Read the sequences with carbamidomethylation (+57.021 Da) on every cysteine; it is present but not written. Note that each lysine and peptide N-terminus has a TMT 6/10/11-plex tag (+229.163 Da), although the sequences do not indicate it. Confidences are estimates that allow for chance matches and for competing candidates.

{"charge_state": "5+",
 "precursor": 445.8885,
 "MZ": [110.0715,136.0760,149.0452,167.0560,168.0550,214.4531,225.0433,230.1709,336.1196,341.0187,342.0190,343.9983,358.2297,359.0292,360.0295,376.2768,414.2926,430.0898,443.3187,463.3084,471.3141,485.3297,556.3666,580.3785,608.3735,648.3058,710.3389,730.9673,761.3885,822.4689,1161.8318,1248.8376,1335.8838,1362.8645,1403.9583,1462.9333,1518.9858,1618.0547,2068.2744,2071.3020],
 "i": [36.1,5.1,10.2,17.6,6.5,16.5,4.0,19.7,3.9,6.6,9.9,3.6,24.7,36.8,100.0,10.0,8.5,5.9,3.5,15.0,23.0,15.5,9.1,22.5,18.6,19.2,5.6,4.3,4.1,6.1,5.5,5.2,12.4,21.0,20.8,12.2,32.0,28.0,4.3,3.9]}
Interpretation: QIHVDIEAKKK
Probability correct: 0.99
Could also be: none found
Modified residues: only the fixed ones; Molecular formula: C90[13C]16H181N21[15N]4O25; Calculated monoisotopic mass: 2224.4079 Da; Precursor error: -0.8 ppm; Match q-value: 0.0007; Source protein: Utrophin (UTRN, P46939); Observed mass: 2224.406 Da
What each peak is:
376.28 y1
1161.83 y4
1403.96 y6
1518.99 y7
1618.05 y8
358.23 b1
471.31 b2
608.37 b3
822.47 b5
443.32 a2
580.38 a3
110.07 H immonium
230.17 intact tag

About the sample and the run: Taxonomy: Homo sapiens. Conditions of this sample: strain: iPSC line with NKX2-1 GFP and SFTPC tdTomato reporters; material: iPSC-derived alveolar epithelial type 2 cells; genotype: doxycycline-inducible KRAS G12D in AAVS1; extract: whole proteome; tmt mix: doxycycline vs vehicle. Protease: trypsin. The instrument was Q Exactive HF-X. Peaks come from MaxQuant's processed lists, in which most multiply charged fragments are given as 1+.